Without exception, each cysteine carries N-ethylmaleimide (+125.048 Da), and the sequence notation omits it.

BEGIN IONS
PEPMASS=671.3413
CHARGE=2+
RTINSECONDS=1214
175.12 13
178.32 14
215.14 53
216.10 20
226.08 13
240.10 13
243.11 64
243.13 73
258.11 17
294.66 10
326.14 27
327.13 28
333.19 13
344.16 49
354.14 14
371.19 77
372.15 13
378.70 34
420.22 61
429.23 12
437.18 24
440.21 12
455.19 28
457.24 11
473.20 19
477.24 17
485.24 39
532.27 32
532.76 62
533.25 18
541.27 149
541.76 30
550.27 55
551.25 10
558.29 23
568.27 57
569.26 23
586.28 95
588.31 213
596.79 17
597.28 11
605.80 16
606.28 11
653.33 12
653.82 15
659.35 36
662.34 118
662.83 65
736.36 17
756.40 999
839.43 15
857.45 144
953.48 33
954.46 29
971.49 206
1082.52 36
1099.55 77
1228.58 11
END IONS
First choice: IEQNTPAPASSAR, 0.99
Modifications: none | Neutral mass: 1340.668 Da
Annotated peaks:
y1 175.12
a2 215.14
int(NT) 216.10
int(EQ-H2O) 240.10
int(QN) 243.11
b2 243.13
int(EQ) 258.11
y6++ 294.66
int(QNT-H2O) 326.14
y3 333.19
int(QNT) 344.16
int(EQN-H2O) 354.14
b3 371.19
int(EQN) 372.15
y8++ 378.70
y4 420.22
y9++ 429.23
a4 457.24
int(EQNT) 473.20
y10-H2O++ 477.24
b4 485.24
y11-H2O++ 541.27
y11-NH3++ 541.76
y11++ 550.27
a5 558.29
b5-H2O 568.27
b5-NH3 569.26
b5 586.28
y6 588.31
y12-H2O++ 605.80
y12-NH3++ 606.28
y7 659.35
prec-H2O++ 662.34
prec-NH3++ 662.83
b7-H2O 736.36
y8 756.40
y9-H2O 839.43
y9 857.45
y10-H2O 953.48
y10-NH3 954.46
y10 971.49
y11-NH3 1082.52
y11 1099.55
y12 1228.58

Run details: The study's record names Yarrowia lipolytica and Rhodotorula toruloides. Sample details: strain: IFO0880; material: cells; method: label-free data-dependent acquisition, Orbitrap Fusion Lumos. The proteins underwent trypsin digestion. Acquired with HCD fragmentation.